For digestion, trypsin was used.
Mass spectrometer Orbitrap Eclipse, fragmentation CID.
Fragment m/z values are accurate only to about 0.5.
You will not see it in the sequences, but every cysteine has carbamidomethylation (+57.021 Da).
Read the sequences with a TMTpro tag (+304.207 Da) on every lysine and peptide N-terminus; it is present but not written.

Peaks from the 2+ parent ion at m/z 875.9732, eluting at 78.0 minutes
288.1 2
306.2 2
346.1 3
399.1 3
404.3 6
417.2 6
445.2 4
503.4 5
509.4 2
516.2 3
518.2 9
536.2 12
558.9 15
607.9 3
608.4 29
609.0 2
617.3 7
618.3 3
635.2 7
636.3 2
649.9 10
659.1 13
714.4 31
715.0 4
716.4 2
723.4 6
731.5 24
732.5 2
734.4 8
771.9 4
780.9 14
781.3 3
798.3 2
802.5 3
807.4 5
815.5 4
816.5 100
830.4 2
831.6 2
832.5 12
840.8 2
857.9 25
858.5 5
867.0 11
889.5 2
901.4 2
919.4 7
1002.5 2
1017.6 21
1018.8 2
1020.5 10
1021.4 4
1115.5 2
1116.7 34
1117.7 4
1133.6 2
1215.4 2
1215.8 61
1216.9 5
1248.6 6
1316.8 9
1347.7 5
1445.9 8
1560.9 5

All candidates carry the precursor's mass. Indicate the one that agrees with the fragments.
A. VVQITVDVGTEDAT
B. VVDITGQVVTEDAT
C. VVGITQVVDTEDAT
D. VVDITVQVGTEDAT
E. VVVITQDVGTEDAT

Final answer: B, VVDITGQVVTEDAT. How many b and y ions match? 11 for A, 21 for B, 10 for C, 16 for D and 12 for E.

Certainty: 99%
Annotated peaks: 1215.8 is b(9), 1116.7 is b(8), 714.4 is b(4)-NH3, 731.5 is b(4), 1017.6 is b(7), 536.2 is y(5), 832.5 is b(5), 867.0 is prec-H2O++, 1020.5 is y(10), 1316.8 is b(10), 518.2 is y(5)-H2O, 1445.9 is b(11), 734.4 is y(7), 635.2 is y(6), 617.3 is y(6)-H2O, 919.4 is y(9), 1248.6 is y(12), 417.2 is y(4)-H2O, 404.3 is b(1), 1347.7 is y(13), 503.4 is b(2), 1216.9 is b(9) isotope, 1560.9 is b(12), 815.5 is b(5)-NH3, 1021.4 is y(10) isotope, 1117.7 is b(8) isotope, 288.1 is y(3)-H2O, 716.4 is y(7)-H2O, 732.5 is b(4) isotope, 1018.8 is b(7) isotope, 889.5 is b(6), 636.3 is y(6) isotope, 1002.5 is y(10)-H2O, 1115.5 is y(11)-H2O, 1133.6 is y(11), 306.2 is y(3)